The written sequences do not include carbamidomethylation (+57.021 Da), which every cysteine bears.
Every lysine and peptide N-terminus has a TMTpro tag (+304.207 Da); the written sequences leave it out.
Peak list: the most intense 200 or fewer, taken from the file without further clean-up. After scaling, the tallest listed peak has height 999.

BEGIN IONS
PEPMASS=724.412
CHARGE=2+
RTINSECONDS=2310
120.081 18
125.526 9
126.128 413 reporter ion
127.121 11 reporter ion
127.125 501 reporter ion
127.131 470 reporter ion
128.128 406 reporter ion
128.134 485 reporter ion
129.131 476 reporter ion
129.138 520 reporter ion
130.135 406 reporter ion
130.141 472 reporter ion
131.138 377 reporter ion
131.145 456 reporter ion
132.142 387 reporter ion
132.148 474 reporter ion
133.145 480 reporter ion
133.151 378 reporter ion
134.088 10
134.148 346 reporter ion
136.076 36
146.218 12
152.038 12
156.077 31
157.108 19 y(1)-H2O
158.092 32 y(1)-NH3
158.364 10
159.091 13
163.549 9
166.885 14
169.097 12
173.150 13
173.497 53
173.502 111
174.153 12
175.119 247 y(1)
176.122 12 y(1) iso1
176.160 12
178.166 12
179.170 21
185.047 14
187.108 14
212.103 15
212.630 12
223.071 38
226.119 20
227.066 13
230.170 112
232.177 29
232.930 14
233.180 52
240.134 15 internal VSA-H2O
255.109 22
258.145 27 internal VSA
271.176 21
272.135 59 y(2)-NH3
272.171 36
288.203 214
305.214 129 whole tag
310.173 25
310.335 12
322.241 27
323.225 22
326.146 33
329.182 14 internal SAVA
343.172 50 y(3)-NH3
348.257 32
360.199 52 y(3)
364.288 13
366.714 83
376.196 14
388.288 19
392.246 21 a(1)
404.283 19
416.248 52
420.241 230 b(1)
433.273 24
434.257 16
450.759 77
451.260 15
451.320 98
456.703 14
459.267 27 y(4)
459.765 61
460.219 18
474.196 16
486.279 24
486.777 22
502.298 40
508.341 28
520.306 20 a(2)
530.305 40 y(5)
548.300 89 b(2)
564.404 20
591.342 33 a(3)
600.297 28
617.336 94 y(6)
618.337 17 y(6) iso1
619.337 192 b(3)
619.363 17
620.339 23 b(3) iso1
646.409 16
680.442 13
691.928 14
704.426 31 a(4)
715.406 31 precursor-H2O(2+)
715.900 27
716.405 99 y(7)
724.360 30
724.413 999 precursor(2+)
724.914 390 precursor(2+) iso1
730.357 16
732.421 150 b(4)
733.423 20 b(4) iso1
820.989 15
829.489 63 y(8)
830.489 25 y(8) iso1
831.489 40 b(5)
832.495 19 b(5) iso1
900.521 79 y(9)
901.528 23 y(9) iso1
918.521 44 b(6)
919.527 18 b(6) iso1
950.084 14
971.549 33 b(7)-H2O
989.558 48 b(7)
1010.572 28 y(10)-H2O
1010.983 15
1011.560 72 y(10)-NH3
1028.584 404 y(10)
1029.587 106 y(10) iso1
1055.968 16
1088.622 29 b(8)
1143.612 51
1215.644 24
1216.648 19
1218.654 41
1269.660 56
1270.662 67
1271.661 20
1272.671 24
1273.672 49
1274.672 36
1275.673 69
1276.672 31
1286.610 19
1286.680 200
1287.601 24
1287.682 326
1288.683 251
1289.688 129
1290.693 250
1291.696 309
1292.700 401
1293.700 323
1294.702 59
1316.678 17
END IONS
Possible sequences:
* DQAIVSAVANR (secure)
PTMs: only the fixed ones
Molecular formula: C55[13C]7H107N17[15N]2O20
Calculated mass: 1446.8115 Da
Intensity explained: 70%
Backbone bonds with an ion: 9 of 10
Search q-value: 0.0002
Protein match: DNA-directed RNA polymerase III subunit RPC3 (Polr3c, Q5XIL3)
Location: 247-257
Neutral mass: 1446.809 Da
Order not shown by the fragments: A9-N10

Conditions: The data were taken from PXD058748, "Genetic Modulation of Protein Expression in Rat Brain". Source organism: Rattus norvegicus. The peptides come from proteins digested with trypsin. Instrument: Orbitrap Fusion; fragmentation: HCD.